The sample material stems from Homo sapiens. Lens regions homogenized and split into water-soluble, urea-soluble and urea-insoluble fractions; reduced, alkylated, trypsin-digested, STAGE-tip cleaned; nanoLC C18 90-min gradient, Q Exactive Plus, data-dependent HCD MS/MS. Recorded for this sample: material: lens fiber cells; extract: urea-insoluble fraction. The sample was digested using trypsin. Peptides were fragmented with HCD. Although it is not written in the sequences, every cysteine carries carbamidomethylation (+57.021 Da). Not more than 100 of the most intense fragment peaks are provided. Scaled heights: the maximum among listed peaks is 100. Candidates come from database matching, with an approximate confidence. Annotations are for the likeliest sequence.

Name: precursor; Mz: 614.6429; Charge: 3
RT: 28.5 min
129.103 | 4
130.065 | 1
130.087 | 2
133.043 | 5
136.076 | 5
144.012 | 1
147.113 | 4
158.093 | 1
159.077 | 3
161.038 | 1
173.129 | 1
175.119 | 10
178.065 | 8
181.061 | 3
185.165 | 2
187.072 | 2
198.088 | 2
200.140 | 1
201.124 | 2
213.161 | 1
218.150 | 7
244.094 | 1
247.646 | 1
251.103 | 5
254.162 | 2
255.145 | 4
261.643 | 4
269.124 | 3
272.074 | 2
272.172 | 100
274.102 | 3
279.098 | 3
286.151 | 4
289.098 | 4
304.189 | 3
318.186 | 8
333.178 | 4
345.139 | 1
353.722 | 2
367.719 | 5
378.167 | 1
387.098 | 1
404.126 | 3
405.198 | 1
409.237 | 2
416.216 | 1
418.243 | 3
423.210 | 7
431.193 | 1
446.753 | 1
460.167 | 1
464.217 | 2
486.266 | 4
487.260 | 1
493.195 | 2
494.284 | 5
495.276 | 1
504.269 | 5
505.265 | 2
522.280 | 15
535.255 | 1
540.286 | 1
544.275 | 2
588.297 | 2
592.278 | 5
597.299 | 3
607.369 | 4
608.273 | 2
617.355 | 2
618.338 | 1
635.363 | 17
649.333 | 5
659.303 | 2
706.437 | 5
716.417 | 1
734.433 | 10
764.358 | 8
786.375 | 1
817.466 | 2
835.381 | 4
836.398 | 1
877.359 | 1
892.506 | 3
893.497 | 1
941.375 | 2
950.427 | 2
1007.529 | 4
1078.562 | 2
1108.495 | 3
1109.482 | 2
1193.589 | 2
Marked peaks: y1 (175.119); y2 (272.172); y4 (486.266); y5 (649.333); y6 (764.358); y8 (950.427); y10 (1108.495); b2 (286.151); b3 (423.210); b4 (522.280); b4²⁺ (261.643); b5 (635.363); b5²⁺ (318.186); b6 (734.433); b6²⁺ (367.719); b7²⁺ (418.243); b8 (892.506); b8²⁺ (446.753); b9 (1007.529); b9²⁺ (504.269); b10 (1078.562); b11 (1193.589); b11²⁺ (597.299); y1-NH3 (158.093); y2-H2O (254.162); y2-NH3 (255.145); b2-NH3 (269.124); b3-H2O (405.198); b5-H2O (617.355); b5-NH3 (618.338); b6-H2O (716.417); b7-H2O (817.466); b7-H2O²⁺ (409.237); b11-H2O²⁺ (588.297); a4 (494.284); a5 (607.369); a6 (706.437); int TG (159.077); int VT-CO (173.129); int VL-CO (185.165); int DA (187.072); int VT (201.124); int VL (213.161); int GDA (244.094); int N(deam)Y-CO (251.103); int TGD (274.102); int N(deam)Y (279.098); int TGDA (345.139); int N(deam)YV (378.167); int N(deam)YVD (493.195); Y immonium (136.076)
Rank 1: ERHVLVTGDAN(deam)YVDPR
Confidence in the match: confident
PTMs: deamidation on N11 | Calculated monoisotopic mass: 1840.9068 Da | Bonds covered: 13 of 15 | Source protein: Filensin (BFSP1, Q12934) | Residues: 468-483